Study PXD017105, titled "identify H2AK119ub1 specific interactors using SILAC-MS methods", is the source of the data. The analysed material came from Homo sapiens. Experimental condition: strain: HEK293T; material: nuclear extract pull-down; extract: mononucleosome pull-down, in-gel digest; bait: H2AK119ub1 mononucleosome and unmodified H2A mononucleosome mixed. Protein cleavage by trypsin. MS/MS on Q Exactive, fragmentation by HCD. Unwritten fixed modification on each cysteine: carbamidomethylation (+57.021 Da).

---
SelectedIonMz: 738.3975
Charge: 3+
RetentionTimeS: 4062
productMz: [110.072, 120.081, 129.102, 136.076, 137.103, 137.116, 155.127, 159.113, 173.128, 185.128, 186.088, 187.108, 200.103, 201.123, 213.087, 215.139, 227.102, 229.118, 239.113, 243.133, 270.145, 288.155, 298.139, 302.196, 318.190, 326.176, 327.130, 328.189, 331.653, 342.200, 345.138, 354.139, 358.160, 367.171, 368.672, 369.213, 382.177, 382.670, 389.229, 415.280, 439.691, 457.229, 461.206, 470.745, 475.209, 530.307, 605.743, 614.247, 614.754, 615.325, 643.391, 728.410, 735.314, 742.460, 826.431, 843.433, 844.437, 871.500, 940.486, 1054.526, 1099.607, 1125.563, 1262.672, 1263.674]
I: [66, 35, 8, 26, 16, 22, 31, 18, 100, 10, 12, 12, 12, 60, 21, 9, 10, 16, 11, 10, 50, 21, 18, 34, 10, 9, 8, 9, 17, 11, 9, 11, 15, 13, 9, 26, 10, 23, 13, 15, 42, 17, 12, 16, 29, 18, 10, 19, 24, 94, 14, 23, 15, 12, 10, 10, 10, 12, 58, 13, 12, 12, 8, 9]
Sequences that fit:
1) SLSVLSSSTIIANPDIPEAYK[+8.0142], secure, 99%
Mods: a heavy SILAC label on K21
Calculated mass: 2212.1718 Da
Precursor error: -0.5 ppm
Bonds covered: 11 of 20
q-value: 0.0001
Protein: Replication protein A 70 kDa DNA-binding subunit (RPA1, P27694)
Protein positions: 390-410
Fragment assignments:
a2+ 173.128
y5+ 615.325
b2+ 201.123
y8+ 940.486
b3-H2O+ 270.145
y1+ 155.127
b4-H2O+ 369.213
Imm-Y 136.076
y6+ 728.410
y1-H2O+ 137.116
b3+ 288.155
internal-PD 213.087
internal-SV-CO 159.113
internal-PEA 298.139
y8++ 470.745
internal-DI 229.118
y3+ 389.229
y9+ 1054.526
y10+ 1125.563
internal-SV 187.108
internal-PEAY 461.206
internal-AN 186.088
internal-PE 227.102
b9-H2O+ 844.437
y2+ 318.190
y7+ 843.433
internal-IA 185.128
internal-TI 215.139
internal-NPD 327.130